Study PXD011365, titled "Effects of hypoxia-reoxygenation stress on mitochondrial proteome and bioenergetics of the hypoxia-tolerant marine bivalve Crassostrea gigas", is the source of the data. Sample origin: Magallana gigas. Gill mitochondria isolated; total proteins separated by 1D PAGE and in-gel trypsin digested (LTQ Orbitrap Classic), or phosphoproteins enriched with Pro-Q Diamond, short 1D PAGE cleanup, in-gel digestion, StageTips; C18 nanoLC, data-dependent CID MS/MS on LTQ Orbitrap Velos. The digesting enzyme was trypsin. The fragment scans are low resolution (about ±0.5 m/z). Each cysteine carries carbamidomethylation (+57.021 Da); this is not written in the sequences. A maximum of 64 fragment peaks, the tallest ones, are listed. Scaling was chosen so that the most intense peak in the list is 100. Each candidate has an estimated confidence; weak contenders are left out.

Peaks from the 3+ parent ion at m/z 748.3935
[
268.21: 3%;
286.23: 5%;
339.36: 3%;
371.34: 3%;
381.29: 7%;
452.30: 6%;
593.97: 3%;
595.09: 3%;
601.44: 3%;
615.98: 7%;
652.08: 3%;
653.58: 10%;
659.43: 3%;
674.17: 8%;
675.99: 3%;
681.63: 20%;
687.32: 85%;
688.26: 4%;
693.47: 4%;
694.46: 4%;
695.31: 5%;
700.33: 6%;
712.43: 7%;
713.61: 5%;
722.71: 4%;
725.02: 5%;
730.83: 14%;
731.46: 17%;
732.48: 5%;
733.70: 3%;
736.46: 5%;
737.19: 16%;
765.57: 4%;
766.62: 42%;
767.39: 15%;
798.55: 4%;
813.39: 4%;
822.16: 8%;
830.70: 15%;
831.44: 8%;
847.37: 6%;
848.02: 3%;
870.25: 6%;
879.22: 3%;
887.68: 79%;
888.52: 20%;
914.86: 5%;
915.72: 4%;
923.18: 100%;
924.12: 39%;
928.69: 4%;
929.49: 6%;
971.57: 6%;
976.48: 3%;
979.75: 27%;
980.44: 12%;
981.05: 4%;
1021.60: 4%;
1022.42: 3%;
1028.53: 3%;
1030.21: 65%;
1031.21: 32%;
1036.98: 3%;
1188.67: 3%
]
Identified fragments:
- 601.44: y5
- 700.33: y6 +V
- 976.48: y8 +YI
- 593.97: y10(2+) +PL
- 730.83: y12(2+) +NC
- 766.62: y13(2+) +A
- 830.70: y14(2+) +Q
- 887.68: y15(2+) +N
- 923.18: y16(2+) +A
- 979.75: y17(2+) +I
- 653.58: y17(3+)
- 1030.21: y18(2+) +T
- 687.32: y18(3+)
- 286.23: b3 +AIT
- 712.43: b7
- 822.16: b15(2+)
- 268.21: b3-H2O
- 381.29: b4-H2O
- 452.30: b5-H2O
Best candidate: AITIANQANCPLYIVHVMSK
How sure: near certain
Mods: only the fixed ones
Formula: C99H163N27O28S2
Error: -0.7 ppm
Matched intensity: 60%
Cleavages seen: 11 of 19
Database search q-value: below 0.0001
Order not fixed by the main ion series: A1-I2, N9-C10, P11-L12, Y13-I14, H16-K20